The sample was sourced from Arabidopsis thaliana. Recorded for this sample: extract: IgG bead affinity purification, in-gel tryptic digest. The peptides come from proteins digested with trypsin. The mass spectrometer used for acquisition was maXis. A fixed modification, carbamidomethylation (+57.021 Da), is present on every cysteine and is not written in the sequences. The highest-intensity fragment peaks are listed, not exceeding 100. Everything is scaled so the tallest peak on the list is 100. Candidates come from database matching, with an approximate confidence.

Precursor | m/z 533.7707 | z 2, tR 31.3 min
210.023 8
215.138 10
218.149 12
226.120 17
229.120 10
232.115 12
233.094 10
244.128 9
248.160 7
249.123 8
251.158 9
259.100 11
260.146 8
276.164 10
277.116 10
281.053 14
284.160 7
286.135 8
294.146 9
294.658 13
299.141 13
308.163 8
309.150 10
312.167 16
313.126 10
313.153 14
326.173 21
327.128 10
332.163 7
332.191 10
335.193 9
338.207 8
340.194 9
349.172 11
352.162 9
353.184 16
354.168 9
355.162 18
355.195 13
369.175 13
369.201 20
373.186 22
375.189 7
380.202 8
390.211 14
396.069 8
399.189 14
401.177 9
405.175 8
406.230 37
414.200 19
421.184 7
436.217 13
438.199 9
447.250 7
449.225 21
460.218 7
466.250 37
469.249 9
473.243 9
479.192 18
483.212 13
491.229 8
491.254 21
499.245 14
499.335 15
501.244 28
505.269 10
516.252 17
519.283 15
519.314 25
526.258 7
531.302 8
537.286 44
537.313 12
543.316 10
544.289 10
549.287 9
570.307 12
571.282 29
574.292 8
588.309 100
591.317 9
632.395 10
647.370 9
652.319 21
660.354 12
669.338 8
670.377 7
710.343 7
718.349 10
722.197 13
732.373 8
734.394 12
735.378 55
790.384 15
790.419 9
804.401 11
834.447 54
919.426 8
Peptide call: TMVFPTNTR 0.99
Elemental formula: C46H75N13O14S; Mass error: -0.8 ppm; Explained intensity: 27%; Cleavages seen: 6 of 8
Fragment assignments: 233.094: b2+; 276.164: y2+; 294.658: y5++; 332.163: b3+; 373.186: y3-NH3+; 390.211: y3+; 414.200: int PTNT; 460.218: int FPTN; 473.243: y4-H2O+; 491.254: y4+; 570.307: y5-H2O+; 571.282: y5-NH3+; 588.309: y5+; 718.349: y6-NH3+; 735.378: y6+; 834.447: y7+